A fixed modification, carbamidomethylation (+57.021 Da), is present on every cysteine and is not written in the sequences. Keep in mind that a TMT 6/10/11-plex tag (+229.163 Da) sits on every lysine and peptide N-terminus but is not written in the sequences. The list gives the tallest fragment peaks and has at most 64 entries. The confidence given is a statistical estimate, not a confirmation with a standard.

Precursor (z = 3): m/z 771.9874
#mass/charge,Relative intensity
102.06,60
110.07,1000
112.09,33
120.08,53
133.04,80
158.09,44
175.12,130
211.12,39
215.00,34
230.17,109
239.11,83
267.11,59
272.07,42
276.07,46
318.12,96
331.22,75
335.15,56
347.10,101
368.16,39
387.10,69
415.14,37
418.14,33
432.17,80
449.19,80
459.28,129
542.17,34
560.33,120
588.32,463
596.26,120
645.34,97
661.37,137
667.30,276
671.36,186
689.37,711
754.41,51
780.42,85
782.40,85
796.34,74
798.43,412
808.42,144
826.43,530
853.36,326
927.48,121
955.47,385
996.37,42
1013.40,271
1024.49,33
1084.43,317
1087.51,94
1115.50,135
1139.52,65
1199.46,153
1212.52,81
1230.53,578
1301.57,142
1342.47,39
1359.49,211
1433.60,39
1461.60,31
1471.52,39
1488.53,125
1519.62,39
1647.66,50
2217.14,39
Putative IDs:
- TQETHECDACGEAFNCR [99%]
Chemical formula: C88[13C]4H141N28[15N]O35S3
Calculated mass: 2312.9412 Da
Matched intensity: 93%
Bonds covered: 16 of 16
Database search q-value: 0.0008
Protein: Zinc finger protein 189 (ZNF189, O75820)
Residues: 595-611
Taxon: Homo sapiens
Observed mass: 2312.940 Da
Residues whose order the peaks leave open: none
Peak assignments: [(102.06, "imm(E)"), (110.07, "imm(H)"), (112.09, "imm(R-NH3)"), (120.08, "imm(F)"), (133.04, "imm(C(cam))"), (158.09, "y1-NH3"), (175.12, "y1"), (211.12, "int TH-CO"), (230.17, "intact tag"), (239.11, "int TH"), (267.11, "int HE"), (276.07, "int CD"), (318.12, "y2-NH3"), (331.22, "b1"), (335.15, "y2"), (347.10, "int CDA"), (368.16, "int ETH"), (418.14, "int ACGE"), (432.17, "y3-NH3"), (449.19, "y3"), (459.28, "b2"), (542.17, "int HECD"), (560.33, "a3"), (588.32, "b3"), (596.26, "y4"), (661.37, "a4"), (667.30, "y5"), (671.36, "b4-H2O"), (689.37, "b4"), (796.34, "y6"), (798.43, "a5"), (808.42, "b5-H2O"), (826.43, "b5"), (853.36, "y7"), (927.48, "a6"), (955.47, "b6"), (996.37, "y8-NH3"), (1013.40, "y8"), (1084.43, "y9"), (1087.51, "a7"), (1115.50, "b7"), (1199.46, "y10"), (1212.52, "b8-H2O"), (1230.53, "b8"), (1301.57, "b9"), (1342.47, "y11-NH3"), (1359.49, "y11"), (1433.60, "a10"), (1461.60, "b10"), (1471.52, "y12-NH3"), (1488.53, "y12"), (1647.66, "b12")]

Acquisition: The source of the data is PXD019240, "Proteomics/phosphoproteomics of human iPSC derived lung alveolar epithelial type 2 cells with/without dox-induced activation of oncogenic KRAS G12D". Species of origin: Homo sapiens. The sample: strain: iPSC line with NKX2-1 GFP and SFTPC tdTomato reporters; material: iPSC-derived alveolar epithelial type 2 cells; genotype: doxycycline-inducible KRAS G12D in AAVS1; extract: whole proteome; tmt mix: doxycycline vs vehicle. Proteins were cut into peptides with trypsin. The measurements were made on Q Exactive HF-X. Where isotope peaks gave a fragment's charge, it was converted to its singly charged m/z.